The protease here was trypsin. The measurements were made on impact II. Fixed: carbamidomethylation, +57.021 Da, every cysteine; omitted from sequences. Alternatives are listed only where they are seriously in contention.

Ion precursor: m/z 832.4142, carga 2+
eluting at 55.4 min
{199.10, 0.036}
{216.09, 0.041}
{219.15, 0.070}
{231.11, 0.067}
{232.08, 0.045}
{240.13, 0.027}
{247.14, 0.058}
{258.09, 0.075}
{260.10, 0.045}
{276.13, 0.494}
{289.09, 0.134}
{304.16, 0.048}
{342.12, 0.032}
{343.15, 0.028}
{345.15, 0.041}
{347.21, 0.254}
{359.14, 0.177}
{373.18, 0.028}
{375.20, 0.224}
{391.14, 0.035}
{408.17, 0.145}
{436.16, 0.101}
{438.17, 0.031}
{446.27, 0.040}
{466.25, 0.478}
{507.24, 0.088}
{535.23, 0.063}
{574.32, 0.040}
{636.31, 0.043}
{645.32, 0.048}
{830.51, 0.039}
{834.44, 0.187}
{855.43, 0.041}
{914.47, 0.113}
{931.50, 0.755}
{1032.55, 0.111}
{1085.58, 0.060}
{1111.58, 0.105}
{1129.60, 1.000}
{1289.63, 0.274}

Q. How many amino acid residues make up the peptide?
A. Its length is 15 residues.

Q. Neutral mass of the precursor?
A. The neutral mass is 1662.814 Da, from (m/z − 1.00728) × 2.

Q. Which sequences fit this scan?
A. AGFVCPTPPYQSLAR, probability 99%

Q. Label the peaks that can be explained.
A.
276.13: b3
304.16: int GFV
347.21: a4
359.14: int CPT
375.20: b4
446.27: y4
466.25: y8^2
507.24: a5
535.23: b5
574.32: y5
636.31: y11-18^2
645.32: y11^2
834.44: y7
914.47: y8-17
931.50: y8
1032.55: y9
1111.58: y10-18
1129.60: y10
1289.63: y11

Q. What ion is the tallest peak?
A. m/z 1129.60: y10, the last 10 residues (PTPPYQSLAR), charge 1+.

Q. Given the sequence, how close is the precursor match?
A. Theory gives m/z 832.4167; the error is then -3.0 ppm.